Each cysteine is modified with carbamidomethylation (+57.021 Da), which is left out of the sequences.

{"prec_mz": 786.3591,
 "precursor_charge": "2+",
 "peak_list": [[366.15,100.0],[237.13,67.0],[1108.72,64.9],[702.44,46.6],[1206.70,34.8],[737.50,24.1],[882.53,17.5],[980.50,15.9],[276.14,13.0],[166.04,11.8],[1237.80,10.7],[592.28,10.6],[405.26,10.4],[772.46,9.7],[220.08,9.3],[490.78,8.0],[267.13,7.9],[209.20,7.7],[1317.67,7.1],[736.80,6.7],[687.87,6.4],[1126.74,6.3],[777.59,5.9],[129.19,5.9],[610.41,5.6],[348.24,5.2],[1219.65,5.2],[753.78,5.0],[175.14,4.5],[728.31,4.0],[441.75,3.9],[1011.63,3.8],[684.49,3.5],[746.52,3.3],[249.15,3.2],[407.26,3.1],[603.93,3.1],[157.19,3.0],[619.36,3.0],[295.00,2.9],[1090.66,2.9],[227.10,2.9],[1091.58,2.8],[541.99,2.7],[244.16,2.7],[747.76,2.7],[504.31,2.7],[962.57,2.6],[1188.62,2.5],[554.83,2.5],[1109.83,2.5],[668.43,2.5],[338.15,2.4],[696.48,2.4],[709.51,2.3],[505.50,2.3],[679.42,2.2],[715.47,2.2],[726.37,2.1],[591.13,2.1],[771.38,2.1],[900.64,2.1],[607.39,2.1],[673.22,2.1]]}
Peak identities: [(175.14, "y1+ +R"), (276.14, "y2+ +T"), (405.26, "y3+ +E"), (504.31, "y4+ +V"), (702.44, "y6+ +PT"), (980.50, "y8+ +PT(ph)"), (490.78, "y8++"), (1206.70, "y10+ +PE"), (603.93, "y10++"), (668.43, "y11++ +E"), (736.80, "y12++ +H"), (237.13, "b2+ +VH"), (366.15, "b3+ +E"), (592.28, "b5+ +PE"), (157.19, "y1-H2O+"), (882.53, "y8-H3PO4+"), (441.75, "y8-H3PO4++"), (1011.63, "y9-H3PO4+"), (1108.72, "y10-H3PO4+"), (1188.62, "y10-H2O+"), (554.83, "y10-H3PO4++"), (1237.80, "y11-H3PO4+"), (1317.67, "y11-H2O+"), (619.36, "y11-H3PO4++"), (687.87, "y12-H3PO4++"), (220.08, "b2-NH3+"), (348.24, "b3-H2O+"), (772.46, "b7-H3PO4+"), (209.20, "a2+"), (338.15, "a3+"), (737.50, "prec-H3PO4++"), (1109.83, "y10-H3PO4+ isotope")]
Hits:
#1 VHEPEPT(ph)PTVETR - 0.98
Mods: phosphorylation on T7 | Molecular formula: C64H103N18O26P | Mass error: +0.5 ppm | Precursor neutral mass: 1570.704 Da

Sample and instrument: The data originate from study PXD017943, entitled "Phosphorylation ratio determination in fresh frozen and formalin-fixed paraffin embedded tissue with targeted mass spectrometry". Origin (species): Homo sapiens. Recorded for this sample: material: formalin-fixed paraffin-embedded brain tissue; clinical group: glioblastoma multiforme. Instrument = Orbitrap Fusion Lumos. Fragment masses are of low resolution, good to about 0.5 m/z.